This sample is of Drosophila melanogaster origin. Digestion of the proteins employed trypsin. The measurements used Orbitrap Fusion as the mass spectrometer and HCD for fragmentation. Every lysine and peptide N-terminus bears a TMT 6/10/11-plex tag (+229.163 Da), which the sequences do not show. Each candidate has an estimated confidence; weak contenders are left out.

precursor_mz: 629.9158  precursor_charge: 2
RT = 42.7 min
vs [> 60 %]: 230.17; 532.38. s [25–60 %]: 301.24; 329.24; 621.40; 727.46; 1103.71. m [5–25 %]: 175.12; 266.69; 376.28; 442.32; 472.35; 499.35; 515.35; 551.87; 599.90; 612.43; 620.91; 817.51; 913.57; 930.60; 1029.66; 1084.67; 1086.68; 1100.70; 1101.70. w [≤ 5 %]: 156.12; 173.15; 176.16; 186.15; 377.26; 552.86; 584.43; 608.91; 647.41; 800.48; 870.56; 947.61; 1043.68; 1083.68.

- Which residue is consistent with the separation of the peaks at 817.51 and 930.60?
  Delta = 113.09; match: leucine or isoleucine (L/I) (residue mass 113.08).

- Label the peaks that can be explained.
  175.12 -> y1 +R, 532.38 -> y2 +K, 647.41 -> y3 +D, 817.51 -> y5 +GL, 930.60 -> y6 +L, 329.24 -> b1 +V, 442.32 -> b2 +L, 499.35 -> b3 +G, 612.43 -> b4 +L, 727.46 -> b5 +D, 515.35 -> y2-NH3, 800.48 -> y5-NH3, 913.57 -> y6-NH3, 301.24 -> a1, 584.43 -> a4, 620.91 -> p-H2O++, 621.40 -> p-NH3++, 230.17 -> cleaved tag

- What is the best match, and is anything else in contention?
  - VLGLDKR - firm, 99%

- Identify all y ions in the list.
  y1, y2, y3, y5 and y6.

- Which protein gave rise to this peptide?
  NADH dehydrogenase [ubiquinone] 1 beta subcomplex subunit 1 (ND-MNLL, Q9W3N7), residues 2 to 8.

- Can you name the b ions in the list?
  b1, b2, b3, b4 and b5.

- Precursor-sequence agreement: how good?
  Against the calculated m/z of 629.9160, the error is -0.3 ppm.